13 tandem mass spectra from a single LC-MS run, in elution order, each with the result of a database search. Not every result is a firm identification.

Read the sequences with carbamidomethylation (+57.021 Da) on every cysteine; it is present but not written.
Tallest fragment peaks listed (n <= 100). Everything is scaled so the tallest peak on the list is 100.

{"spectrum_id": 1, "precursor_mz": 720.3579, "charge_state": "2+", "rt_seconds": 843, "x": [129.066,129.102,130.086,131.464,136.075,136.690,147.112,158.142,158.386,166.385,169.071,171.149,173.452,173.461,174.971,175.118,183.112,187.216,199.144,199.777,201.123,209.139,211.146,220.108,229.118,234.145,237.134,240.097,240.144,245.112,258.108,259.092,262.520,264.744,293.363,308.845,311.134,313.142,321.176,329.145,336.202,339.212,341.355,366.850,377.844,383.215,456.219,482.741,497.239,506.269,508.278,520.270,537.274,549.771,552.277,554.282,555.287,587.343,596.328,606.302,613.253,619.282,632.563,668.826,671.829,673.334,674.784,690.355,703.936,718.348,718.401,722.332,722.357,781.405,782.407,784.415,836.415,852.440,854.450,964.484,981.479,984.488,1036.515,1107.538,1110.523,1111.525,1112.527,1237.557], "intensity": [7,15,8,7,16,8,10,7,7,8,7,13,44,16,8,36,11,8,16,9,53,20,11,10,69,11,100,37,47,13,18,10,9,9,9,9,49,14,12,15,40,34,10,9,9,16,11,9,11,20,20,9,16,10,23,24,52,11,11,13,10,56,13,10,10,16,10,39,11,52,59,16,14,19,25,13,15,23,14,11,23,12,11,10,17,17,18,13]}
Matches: {"EVVEEAGQNVAHR selected as M+2": 0.99}
Theoretical neutral mass: 1436.7008 Da | Intensity explained: 19% | Bond coverage: 8 of 12
Peak identities: {"175.118": "y1", "383.215": "y3", "596.328": "y5", "781.405": "y7", "852.440": "y8", "981.479": "y9", "1110.523": "y10", "229.118": "b2", "201.123": "a2", "782.407": "y7+i", "1111.525": "y10+i", "1112.527": "y10+2i"}

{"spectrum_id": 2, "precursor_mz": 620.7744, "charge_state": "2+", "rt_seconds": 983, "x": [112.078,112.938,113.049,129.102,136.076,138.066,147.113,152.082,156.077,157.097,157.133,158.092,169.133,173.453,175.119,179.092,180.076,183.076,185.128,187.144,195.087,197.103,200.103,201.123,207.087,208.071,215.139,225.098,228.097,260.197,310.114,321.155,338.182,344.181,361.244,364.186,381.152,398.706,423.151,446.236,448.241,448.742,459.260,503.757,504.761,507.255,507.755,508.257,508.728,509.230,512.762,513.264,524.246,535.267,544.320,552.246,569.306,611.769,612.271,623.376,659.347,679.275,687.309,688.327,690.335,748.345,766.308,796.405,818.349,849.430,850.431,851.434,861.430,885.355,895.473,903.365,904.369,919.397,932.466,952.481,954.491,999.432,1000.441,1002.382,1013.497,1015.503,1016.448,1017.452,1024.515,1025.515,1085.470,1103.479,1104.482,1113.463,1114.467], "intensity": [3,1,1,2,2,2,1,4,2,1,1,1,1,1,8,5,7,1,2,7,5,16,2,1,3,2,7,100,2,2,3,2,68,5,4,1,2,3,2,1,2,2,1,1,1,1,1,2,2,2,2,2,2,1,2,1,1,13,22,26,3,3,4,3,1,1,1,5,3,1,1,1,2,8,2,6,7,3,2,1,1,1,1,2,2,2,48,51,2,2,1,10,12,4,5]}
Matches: {"HSPTMYADYR": 0.99}
Theoretical neutral mass: 1239.5343 Da | Intensity explained: 65% | Bond coverage: 8 of 9
Peak identities: {"175.119": "y1", "338.182": "y2", "524.246": "y4", "687.309": "y5", "818.349": "y6", "919.397": "y7", "1016.448": "y8", "508.728": "y8^2", "1103.479": "y9", "552.246": "y9^2", "225.098": "b2", "903.365": "b8", "158.092": "y1-NH3", "321.155": "y2-NH3", "999.432": "y8-NH3", "1085.470": "y9-H2O", "207.087": "b2-H2O", "885.355": "b8-H2O", "197.103": "a2", "611.769": "precursor-H2O^2", "679.275": "int(PTMYAD)", "136.076": "immonium Y", "904.369": "b8+i", "1000.441": "y8-NH3+i", "1017.452": "y8+i", "1104.482": "y9+i"}

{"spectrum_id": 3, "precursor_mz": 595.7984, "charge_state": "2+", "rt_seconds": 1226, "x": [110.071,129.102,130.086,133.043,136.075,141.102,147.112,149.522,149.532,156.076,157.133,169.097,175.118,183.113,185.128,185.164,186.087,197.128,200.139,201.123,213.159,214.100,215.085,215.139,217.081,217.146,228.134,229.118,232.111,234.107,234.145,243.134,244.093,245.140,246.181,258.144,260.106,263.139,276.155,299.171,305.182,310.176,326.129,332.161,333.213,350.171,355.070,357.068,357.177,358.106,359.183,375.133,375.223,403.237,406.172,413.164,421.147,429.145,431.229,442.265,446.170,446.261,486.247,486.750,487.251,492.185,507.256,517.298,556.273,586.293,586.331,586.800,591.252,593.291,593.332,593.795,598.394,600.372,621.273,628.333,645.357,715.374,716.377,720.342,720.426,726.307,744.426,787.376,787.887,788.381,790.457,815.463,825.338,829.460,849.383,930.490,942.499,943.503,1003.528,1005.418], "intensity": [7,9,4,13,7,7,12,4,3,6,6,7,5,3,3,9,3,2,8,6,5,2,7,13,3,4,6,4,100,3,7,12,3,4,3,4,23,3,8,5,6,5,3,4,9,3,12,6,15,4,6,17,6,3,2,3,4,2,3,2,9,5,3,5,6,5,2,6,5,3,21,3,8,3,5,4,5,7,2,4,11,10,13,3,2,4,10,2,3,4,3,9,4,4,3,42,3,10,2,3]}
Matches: {"CVDAVQAAVEK selected as M+1": 0.99}
Theoretical neutral mass: 1188.5809 Da | Intensity explained: 42% | Bond coverage: 9 of 10
Peak identities: {"147.112": "y1", "276.155": "y2", "375.223": "y3", "446.261": "y4", "517.298": "y5", "645.357": "y6", "744.426": "y7", "815.463": "y8", "930.490": "y9", "260.106": "b2", "375.133": "b3", "446.170": "b4", "129.102": "y1-H2O", "130.086": "y1-NH3", "258.144": "y2-H2O", "628.333": "y6-NH3", "133.043": "a1", "232.111": "a2", "586.293": "precursor-H2O^2", "299.171": "int(AVQ)", "586.800": "precursor-H2O^2+i"}

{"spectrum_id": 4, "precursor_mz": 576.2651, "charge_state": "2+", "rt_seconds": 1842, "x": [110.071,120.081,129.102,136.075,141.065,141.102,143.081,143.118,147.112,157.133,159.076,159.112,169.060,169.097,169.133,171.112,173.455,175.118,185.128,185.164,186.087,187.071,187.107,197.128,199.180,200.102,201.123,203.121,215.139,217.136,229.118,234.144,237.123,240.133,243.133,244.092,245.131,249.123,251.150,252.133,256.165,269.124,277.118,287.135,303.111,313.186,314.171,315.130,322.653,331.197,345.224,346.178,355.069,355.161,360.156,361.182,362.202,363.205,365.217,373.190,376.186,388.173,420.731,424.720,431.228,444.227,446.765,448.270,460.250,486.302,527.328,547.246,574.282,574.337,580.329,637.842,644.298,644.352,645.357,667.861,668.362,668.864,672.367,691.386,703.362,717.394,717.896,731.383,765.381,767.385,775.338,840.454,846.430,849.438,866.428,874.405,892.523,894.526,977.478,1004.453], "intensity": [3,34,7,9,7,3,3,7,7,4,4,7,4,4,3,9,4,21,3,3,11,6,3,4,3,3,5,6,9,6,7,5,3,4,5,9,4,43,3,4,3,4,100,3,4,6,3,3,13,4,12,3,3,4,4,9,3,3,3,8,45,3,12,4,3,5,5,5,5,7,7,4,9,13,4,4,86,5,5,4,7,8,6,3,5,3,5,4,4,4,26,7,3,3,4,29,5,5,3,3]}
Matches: {"FEVMPADADR selected as M+1": 0.99}
Theoretical neutral mass: 1149.5125 Da | Intensity explained: 53% | Bond coverage: 6 of 9
Peak identities: {"175.118": "y1", "361.182": "y3", "547.246": "y5", "644.298": "y6", "322.653": "y6^2", "775.338": "y7", "388.173": "y7^2", "874.405": "y8", "277.118": "b2", "376.186": "b3", "249.123": "a2", "141.102": "int(PA-CO)", "159.076": "int(AD-CO)", "169.097": "int(PA)", "187.071": "int(AD)", "201.123": "int(EV-CO)", "229.118": "int(EV)", "355.161": "int(PADA)", "360.156": "int(EVM)", "120.081": "immonium F"}

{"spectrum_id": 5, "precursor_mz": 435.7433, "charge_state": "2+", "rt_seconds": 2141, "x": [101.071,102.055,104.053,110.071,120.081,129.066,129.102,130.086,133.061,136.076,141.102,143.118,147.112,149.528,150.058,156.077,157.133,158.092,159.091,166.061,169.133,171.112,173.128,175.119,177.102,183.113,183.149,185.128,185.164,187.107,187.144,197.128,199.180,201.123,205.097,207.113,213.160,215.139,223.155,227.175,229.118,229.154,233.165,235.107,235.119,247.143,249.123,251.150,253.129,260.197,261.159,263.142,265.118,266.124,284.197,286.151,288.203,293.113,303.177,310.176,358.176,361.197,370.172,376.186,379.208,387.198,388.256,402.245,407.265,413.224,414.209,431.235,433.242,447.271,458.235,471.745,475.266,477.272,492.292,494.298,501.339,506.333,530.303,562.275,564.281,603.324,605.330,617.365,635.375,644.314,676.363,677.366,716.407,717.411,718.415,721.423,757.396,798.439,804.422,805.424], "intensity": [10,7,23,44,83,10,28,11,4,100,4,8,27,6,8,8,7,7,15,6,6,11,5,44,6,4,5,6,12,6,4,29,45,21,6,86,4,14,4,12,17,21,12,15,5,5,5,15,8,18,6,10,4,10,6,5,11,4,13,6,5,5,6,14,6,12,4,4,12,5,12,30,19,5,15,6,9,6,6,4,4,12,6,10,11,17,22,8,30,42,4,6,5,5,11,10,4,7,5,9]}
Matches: {"AYEVFLK selected as M+1": 0.90}
Theoretical neutral mass: 868.4695 Da | Intensity explained: 34% | Bond coverage: 6 of 6
Peak identities: {"147.112": "y1", "260.197": "y2", "407.265": "y3", "506.333": "y4", "635.375": "y5", "798.439": "y6", "235.107": "b2", "129.102": "y1-H2O", "130.086": "y1-NH3", "617.365": "y5-H2O", "207.113": "a2", "358.176": "int(EVF-H2O)", "376.186": "int(EVF)", "102.055": "immonium E", "120.081": "immonium F", "136.076": "immonium Y"}

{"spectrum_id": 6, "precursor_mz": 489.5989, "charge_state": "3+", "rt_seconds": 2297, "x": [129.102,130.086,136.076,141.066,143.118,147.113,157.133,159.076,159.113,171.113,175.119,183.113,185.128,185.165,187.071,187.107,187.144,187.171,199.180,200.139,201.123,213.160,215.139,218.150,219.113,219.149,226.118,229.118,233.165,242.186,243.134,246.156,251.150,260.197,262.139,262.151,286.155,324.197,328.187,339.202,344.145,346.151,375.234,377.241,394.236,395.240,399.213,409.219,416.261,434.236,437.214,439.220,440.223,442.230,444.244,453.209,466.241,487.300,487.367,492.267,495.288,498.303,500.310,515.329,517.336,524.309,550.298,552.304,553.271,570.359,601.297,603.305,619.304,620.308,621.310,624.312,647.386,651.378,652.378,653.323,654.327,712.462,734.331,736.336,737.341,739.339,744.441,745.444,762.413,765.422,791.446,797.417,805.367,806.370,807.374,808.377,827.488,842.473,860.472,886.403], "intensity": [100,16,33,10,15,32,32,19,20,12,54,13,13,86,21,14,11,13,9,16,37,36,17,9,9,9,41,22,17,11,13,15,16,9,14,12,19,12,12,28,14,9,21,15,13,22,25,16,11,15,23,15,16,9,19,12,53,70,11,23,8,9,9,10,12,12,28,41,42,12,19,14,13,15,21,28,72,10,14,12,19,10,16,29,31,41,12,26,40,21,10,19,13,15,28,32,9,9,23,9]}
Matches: {"IKPQLFDASGYAR selected as M+1": 0.99}
Theoretical neutral mass: 1464.7725 Da | Intensity explained: 16% | Bond coverage: 9 of 12
Peak identities: {"175.119": "y1", "246.156": "y2", "409.219": "y3", "466.241": "y4", "553.271": "y5", "624.312": "y6", "739.339": "y7", "886.403": "y8", "242.186": "b2", "842.473": "b7", "492.267": "b9-NH3^2", "136.076": "immonium Y"}

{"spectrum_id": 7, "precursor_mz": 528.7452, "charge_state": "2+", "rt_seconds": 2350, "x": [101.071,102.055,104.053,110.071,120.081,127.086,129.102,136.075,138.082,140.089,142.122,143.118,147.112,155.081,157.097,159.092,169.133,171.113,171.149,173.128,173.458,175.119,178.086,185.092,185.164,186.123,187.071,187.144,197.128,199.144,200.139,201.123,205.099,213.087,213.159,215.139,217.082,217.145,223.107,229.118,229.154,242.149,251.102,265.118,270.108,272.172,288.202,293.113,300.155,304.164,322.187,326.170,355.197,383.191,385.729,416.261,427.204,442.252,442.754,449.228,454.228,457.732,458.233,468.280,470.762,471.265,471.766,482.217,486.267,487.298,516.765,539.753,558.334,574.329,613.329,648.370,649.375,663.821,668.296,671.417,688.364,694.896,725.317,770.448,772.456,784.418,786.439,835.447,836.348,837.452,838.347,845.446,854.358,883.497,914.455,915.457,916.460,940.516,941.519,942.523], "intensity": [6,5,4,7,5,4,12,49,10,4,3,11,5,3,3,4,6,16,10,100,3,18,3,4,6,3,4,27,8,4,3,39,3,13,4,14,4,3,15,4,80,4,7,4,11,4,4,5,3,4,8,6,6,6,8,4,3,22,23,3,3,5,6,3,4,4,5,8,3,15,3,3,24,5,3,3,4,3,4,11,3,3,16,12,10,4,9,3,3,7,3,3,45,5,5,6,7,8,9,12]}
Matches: {"TVEGWCFR selected as M+2": 0.99}
Theoretical neutral mass: 1053.4702 Da | Intensity explained: 27% | Bond coverage: 6 of 7
Peak identities: {"175.119": "y1", "322.187": "y2", "482.217": "y3", "668.296": "y4", "725.317": "y5", "854.358": "y6", "201.123": "b2", "836.348": "y6-H2O", "173.128": "a2", "102.055": "immonium E", "120.081": "immonium F", "159.092": "immonium W"}

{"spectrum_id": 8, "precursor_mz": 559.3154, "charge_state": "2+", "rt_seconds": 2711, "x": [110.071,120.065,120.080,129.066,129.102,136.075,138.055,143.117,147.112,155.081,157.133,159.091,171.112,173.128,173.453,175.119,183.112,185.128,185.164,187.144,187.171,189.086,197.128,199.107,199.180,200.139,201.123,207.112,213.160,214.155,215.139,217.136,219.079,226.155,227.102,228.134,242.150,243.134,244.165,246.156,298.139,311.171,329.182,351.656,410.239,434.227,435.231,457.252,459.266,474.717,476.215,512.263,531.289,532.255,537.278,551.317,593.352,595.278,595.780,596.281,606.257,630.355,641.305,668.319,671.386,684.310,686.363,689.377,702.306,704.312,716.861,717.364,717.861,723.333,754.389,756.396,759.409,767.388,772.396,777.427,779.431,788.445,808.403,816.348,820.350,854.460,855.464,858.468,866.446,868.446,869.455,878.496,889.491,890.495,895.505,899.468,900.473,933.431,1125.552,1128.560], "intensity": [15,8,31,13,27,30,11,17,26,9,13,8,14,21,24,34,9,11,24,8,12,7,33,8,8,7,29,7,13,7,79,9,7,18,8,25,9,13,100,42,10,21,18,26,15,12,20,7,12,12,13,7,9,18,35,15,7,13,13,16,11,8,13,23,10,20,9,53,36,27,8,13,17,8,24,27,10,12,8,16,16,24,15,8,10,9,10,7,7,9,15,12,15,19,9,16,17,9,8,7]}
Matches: {"GGLTVMVNGIR selected as M+1": 0.99}
Theoretical neutral mass: 1115.6121 Da | Intensity explained: 16% | Bond coverage: 6 of 10
Peak identities: {"175.119": "y1", "459.266": "y4", "689.377": "y6", "788.445": "y7", "889.491": "y8", "228.134": "b3", "329.182": "b4", "772.396": "b8", "311.171": "b4-H2O", "410.239": "b5-H2O", "754.389": "b8-H2O", "200.139": "a3", "890.495": "y8+i"}

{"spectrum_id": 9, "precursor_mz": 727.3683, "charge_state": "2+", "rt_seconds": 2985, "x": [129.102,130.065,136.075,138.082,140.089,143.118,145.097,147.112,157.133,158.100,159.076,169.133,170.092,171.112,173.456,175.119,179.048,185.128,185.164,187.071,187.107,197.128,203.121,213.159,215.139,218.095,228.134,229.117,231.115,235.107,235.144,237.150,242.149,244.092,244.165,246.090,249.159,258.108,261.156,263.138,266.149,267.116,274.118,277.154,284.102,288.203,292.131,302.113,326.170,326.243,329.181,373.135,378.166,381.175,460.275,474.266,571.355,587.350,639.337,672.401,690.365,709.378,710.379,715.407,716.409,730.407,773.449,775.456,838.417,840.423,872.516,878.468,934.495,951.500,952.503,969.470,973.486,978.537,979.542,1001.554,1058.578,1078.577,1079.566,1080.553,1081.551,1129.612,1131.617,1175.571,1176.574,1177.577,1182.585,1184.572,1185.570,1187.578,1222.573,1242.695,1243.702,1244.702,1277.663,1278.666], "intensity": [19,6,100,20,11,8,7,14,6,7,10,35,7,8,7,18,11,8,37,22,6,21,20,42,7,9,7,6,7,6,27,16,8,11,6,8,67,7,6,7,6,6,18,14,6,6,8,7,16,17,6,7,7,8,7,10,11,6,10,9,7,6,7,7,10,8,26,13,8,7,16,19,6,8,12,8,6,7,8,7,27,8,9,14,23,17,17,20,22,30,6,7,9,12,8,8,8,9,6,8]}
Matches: {"DAGETVYQIGEIR selected as M+3": 0.95}
Theoretical neutral mass: 1449.7100 Da | Intensity explained: 18% | Bond coverage: 9 of 12
Peak identities: {"175.119": "y1", "288.203": "y2", "474.266": "y4", "587.350": "y5", "715.407": "y6", "878.468": "y7", "1078.577": "y9", "187.071": "b2", "244.092": "b3", "373.135": "b4", "159.076": "a2", "136.075": "immonium Y", "716.409": "y6+i"}

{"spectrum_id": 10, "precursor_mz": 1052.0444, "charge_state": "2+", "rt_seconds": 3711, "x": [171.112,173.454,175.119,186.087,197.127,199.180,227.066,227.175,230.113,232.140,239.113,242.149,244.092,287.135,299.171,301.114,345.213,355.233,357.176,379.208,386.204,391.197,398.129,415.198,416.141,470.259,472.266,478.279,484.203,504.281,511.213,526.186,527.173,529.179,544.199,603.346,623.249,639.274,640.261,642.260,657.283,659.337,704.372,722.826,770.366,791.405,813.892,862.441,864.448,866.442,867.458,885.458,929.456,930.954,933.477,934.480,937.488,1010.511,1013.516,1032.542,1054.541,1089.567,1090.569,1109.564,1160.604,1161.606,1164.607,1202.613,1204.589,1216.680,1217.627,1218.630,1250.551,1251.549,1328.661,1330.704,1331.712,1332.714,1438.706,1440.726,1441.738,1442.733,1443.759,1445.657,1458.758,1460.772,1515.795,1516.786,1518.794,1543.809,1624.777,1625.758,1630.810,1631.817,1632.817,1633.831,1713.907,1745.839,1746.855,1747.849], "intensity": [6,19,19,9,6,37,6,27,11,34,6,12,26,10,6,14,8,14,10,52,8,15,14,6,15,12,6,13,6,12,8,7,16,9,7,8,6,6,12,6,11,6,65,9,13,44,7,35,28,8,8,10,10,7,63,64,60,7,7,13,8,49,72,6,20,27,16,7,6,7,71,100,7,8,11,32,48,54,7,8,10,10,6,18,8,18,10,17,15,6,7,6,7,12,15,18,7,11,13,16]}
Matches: {"LLQADGQLGTGVSASPEVFGR selected as M+1": 0.95}
Theoretical neutral mass: 2101.0804 Da | Intensity explained: 24% | Bond coverage: 10 of 20
Peak identities: {"175.119": "y1", "232.140": "y2", "379.208": "y3", "478.279": "y4", "704.372": "y6", "791.405": "y7", "862.441": "y8", "1747.849": "y18", "227.175": "b2", "355.233": "b3", "1054.541": "b11", "929.456": "y19-H2O^2", "199.180": "a2", "244.092": "int(ADG)", "299.171": "int(GQL)", "301.114": "int(DGQ)"}

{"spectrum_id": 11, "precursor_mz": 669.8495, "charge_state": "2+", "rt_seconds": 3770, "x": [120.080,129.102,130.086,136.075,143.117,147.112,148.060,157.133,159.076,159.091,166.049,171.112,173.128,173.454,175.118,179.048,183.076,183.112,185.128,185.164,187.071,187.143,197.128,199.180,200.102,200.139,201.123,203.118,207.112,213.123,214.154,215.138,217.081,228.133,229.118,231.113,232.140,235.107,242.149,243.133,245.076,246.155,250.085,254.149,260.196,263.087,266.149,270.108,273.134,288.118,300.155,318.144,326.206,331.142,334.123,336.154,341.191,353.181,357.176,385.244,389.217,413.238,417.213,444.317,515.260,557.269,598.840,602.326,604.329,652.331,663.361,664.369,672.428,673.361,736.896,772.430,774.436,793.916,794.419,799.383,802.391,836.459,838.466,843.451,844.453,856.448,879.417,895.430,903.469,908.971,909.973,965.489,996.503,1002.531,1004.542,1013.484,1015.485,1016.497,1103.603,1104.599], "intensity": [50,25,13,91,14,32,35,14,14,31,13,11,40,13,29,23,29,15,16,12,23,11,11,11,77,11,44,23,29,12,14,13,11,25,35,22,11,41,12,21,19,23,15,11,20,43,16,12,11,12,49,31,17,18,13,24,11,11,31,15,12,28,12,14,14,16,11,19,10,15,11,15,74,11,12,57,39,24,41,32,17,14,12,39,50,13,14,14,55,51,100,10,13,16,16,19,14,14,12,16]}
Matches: {"YATVMGLLQEGR selected as M+1": 0.99}
Theoretical neutral mass: 1336.6809 Da | Intensity explained: 18% | Bond coverage: 7 of 11
Peak identities: {"175.118": "y1", "232.140": "y2", "602.326": "y5", "772.430": "y7", "903.469": "y8", "1002.531": "y9", "235.107": "b2", "336.154": "b3", "318.144": "b3-H2O", "417.213": "b4-H2O", "207.112": "a2", "136.075": "immonium Y"}

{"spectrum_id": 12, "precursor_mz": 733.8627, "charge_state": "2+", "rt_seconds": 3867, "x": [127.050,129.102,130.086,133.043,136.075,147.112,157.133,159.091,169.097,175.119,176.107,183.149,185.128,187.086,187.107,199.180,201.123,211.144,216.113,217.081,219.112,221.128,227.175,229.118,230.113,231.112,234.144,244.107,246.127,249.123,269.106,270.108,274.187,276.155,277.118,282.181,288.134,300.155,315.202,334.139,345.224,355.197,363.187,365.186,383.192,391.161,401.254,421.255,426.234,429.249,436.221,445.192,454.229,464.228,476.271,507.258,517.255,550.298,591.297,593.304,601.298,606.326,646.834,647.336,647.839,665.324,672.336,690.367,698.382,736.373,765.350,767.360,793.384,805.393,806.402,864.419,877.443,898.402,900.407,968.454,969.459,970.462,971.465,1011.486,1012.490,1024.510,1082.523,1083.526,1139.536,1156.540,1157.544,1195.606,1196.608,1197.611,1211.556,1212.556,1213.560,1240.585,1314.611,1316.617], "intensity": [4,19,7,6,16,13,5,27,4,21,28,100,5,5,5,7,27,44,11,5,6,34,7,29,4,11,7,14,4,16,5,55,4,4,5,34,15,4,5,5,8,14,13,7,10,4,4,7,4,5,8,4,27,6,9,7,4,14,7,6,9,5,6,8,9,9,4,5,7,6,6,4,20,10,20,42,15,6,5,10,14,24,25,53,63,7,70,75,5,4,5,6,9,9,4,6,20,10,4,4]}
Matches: {"GDPIAFAQDEFVR selected as M+2": 0.99}
Theoretical neutral mass: 1463.7045 Da | Intensity explained: 42% | Bond coverage: 11 of 12
Peak identities: {"175.119": "y1", "274.187": "y2", "421.255": "y3", "550.298": "y4", "665.324": "y5", "793.384": "y6", "864.419": "y7", "1011.486": "y8", "1082.523": "y9", "1195.606": "y10", "646.834": "y11^2", "270.108": "b3", "383.192": "b4", "454.229": "b5", "601.298": "b6", "672.336": "b7", "436.221": "b5-H2O", "355.197": "a4", "426.234": "a5", "282.181": "int(PIA)", "429.249": "int(PIAF)", "647.336": "y11^2+i", "647.839": "y11^2+2i", "1012.490": "y8+i", "1083.526": "y9+i", "1196.608": "y10+i", "1197.611": "y10+2i"}

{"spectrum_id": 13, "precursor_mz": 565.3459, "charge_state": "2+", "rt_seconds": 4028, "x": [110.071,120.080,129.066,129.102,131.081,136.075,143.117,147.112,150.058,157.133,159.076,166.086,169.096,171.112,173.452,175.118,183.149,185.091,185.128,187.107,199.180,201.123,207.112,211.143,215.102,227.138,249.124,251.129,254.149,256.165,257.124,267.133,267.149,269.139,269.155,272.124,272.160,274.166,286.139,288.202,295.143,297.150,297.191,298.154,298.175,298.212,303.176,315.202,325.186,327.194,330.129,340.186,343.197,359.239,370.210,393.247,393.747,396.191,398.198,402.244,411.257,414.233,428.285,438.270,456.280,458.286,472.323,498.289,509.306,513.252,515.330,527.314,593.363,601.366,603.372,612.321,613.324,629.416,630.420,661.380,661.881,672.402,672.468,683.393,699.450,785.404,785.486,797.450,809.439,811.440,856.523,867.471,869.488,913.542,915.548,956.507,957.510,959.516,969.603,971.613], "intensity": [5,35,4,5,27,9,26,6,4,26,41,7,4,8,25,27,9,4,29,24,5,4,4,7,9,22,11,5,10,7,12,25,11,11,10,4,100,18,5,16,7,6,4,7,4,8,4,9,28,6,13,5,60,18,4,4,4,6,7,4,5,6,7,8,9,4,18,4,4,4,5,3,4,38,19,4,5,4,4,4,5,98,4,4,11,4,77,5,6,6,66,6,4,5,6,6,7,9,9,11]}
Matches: {"AASLAELIALR selected as M+2": 0.60, "AASLALEIALR selected as M+2": 0.40}
The order of two neighbouring residues is in doubt.
Peak identities (top candidate): {"175.118": "y1", "288.202": "y2", "359.239": "y3", "472.323": "y4", "785.486": "y7", "393.247": "y7^2", "343.197": "b4", "414.233": "b5", "325.186": "b4-H2O", "315.202": "a4", "393.747": "y7^2+i"}

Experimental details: Enzyme: trypsin. Mass spectrometer Orbitrap Fusion, fragmentation HCD.